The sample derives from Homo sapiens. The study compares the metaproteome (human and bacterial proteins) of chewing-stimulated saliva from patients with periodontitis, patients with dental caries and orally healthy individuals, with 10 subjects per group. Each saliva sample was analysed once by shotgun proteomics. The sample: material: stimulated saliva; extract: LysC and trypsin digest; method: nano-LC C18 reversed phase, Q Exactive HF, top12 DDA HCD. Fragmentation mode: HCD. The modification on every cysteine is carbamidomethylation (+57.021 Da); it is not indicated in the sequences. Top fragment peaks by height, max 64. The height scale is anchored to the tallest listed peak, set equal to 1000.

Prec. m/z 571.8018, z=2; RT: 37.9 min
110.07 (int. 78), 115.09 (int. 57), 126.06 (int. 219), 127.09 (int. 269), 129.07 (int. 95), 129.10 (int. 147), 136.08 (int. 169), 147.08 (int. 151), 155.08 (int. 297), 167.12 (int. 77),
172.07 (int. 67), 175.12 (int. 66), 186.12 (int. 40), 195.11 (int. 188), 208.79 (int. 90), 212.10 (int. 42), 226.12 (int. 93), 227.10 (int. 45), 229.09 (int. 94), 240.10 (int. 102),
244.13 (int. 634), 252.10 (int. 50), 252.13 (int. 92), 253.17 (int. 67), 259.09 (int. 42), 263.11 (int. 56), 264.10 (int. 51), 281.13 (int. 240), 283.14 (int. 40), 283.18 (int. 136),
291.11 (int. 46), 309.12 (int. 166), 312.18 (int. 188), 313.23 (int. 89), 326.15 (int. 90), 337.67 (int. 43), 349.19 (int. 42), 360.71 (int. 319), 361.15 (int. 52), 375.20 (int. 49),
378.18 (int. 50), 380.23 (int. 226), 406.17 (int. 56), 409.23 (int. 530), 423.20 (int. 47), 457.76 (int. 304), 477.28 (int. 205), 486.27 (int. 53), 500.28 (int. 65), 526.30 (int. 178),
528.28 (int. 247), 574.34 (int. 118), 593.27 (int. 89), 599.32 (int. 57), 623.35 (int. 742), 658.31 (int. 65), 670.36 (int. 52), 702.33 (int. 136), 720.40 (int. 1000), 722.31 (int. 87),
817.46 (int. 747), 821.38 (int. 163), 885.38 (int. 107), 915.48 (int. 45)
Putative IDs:
#1 [Carbamyl]-PQGPPPPGKPQ (prob. 0.99)
Formula: C51H79N15O15; Theoretical neutral mass: 1141.5880 Da; Precursor error: +0.9 ppm; Backbone bonds with an ion: 6 of 10
Fragment matches:
110.07 (int. 78) <?>, 115.09 (int. 57) <?>, 126.06 (int. 219) <?>, 127.09 (int. 269) <internal GP-CO>, 129.07 (int. 95) <y1-H2O>, 129.10 (int. 147) <?>, 136.08 (int. 169) <?>, 147.08 (int. 151) <y1>, 155.08 (int. 297) <internal GP>, 167.12 (int. 77) <internal PP-CO>,
172.07 (int. 67) <?>, 175.12 (int. 66) <?>, 186.12 (int. 40) <internal GK>, 195.11 (int. 188) <internal PP>, 208.79 (int. 90) <?>, 212.10 (int. 42) <?>, 226.12 (int. 93) <y2-H2O>, 227.10 (int. 45) <y2-NH3>, 229.09 (int. 94) <?>, 240.10 (int. 102) <?>,
244.13 (int. 634) <y2>, 252.10 (int. 50) <b2-NH3>, 252.13 (int. 92) <internal GPP>, 253.17 (int. 67) <?>, 259.09 (int. 42) <?>, 263.11 (int. 56) <?>, 264.10 (int. 51) <?>, 281.13 (int. 240) <?>, 283.14 (int. 40) <internal QGP>, 283.18 (int. 136) <internal PGK>,
291.11 (int. 46) <?>, 309.12 (int. 166) <b3-NH3>, 312.18 (int. 188) <y6++>, 313.23 (int. 89) <?>, 326.15 (int. 90) <b3>, 337.67 (int. 43) <?>, 349.19 (int. 42) <internal GPPP>, 360.71 (int. 319) <y7++>, 361.15 (int. 52) <?>, 375.20 (int. 49) <?>,
378.18 (int. 50) <?>, 380.23 (int. 226) <internal PPGK>, 406.17 (int. 56) <b4-NH3>, 409.23 (int. 530) <y8++>, 423.20 (int. 47) <b4>, 457.76 (int. 304) <?>, 477.28 (int. 205) <internal PPPGK>, 486.27 (int. 53) <?>, 500.28 (int. 65) <?>, 526.30 (int. 178) <y5>,
528.28 (int. 247) <?>, 574.34 (int. 118) <internal PPPPGK>, 593.27 (int. 89) <?>, 599.32 (int. 57) <?>, 623.35 (int. 742) <y6>, 658.31 (int. 65) <?>, 670.36 (int. 52) <?>, 702.33 (int. 136) <?>, 720.40 (int. 1000) <y7>, 722.31 (int. 87) <?>,
817.46 (int. 747) <y8>, 821.38 (int. 163) <?>, 885.38 (int. 107) <?>, 915.48 (int. 45) <?>